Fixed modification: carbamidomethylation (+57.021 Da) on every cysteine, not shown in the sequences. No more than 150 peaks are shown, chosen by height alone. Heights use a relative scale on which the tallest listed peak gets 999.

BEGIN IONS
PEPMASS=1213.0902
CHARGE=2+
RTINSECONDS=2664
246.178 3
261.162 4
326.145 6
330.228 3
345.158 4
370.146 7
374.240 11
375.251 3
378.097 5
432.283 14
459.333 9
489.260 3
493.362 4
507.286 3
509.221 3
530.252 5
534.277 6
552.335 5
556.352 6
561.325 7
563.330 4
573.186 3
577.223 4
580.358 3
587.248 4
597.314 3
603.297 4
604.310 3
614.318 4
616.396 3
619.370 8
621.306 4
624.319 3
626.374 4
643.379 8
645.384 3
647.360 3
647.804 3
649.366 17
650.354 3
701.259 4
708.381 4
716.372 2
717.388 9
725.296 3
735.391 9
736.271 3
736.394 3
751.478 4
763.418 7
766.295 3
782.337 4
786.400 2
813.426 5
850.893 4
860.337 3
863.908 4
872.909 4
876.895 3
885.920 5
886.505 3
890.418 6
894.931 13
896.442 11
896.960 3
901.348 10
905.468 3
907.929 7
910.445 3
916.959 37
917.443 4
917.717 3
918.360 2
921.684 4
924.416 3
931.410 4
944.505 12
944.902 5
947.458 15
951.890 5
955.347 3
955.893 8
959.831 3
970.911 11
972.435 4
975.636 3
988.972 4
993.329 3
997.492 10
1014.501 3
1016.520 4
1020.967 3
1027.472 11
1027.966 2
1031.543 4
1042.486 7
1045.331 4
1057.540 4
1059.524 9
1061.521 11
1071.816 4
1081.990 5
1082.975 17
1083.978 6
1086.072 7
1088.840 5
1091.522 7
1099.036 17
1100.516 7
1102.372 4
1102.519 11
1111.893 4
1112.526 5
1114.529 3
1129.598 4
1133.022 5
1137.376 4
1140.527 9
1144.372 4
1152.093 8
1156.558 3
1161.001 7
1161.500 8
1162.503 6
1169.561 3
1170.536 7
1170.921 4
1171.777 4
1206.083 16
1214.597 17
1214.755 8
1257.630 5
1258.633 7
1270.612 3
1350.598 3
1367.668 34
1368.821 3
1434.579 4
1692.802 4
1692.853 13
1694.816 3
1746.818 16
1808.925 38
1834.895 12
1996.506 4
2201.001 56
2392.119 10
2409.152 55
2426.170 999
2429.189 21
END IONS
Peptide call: IIFLCSPNNPTGNSFSDESVVK (uncertain)
Peak labels: y4 at 432.283 | b3 at 374.240 | y9 at 997.492 | b9 at 1059.524 | b9-NH3 at 1042.486 | y5 at 561.325 | b11 iso1 at 1258.633 | b11 at 1257.630 | b7-H2O at 813.426 | b5 at 647.360 | y2 at 246.178 | y8 at 910.445 | y21++ at 1156.558 | b6-H2O at 716.372

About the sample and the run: Species sampled: Flavobacterium johnsoniae. Outer membrane fractions of Flavobacterium johnsoniae wild type and lolA1 or lolB1 deletion strains grown in rich CYE medium were compared by label-free proteomics. The aim was to see which outer membrane proteins and lipoproteins, especially gliding and Type IX secretion components, depend on LolA1 and LolB1. The proteins had been digested by trypsin. Which instrument? timsTOF Pro.